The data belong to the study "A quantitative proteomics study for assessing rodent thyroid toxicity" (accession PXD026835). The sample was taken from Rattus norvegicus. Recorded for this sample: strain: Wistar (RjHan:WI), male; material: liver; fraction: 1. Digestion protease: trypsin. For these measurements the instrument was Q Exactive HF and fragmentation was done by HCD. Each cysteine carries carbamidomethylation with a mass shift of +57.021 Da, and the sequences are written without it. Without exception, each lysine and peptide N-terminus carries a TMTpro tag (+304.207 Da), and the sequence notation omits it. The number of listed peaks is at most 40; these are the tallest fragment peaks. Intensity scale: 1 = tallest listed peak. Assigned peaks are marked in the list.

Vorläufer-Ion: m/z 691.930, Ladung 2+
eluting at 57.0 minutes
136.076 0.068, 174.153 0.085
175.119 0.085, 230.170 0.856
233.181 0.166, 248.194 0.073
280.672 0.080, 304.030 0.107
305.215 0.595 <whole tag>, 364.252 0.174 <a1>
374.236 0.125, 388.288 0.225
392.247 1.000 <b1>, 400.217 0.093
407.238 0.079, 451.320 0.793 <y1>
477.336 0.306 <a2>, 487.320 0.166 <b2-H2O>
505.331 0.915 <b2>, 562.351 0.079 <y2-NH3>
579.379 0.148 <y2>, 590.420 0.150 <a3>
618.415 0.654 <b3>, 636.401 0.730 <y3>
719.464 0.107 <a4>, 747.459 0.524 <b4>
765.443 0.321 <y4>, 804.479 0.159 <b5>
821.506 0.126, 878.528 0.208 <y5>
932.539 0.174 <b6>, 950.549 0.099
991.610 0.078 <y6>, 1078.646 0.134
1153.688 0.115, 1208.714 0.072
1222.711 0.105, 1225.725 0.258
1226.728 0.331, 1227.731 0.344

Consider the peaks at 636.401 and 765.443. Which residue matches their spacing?
A difference of 129.042 is observed; it matches glutamate (E), residue mass 129.043.

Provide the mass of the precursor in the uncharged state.
1381.845 Da [(m/z − 1.00728) × 2].

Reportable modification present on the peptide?
No reportable modification.

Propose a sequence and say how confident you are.
1. SLLEGQK | 0.99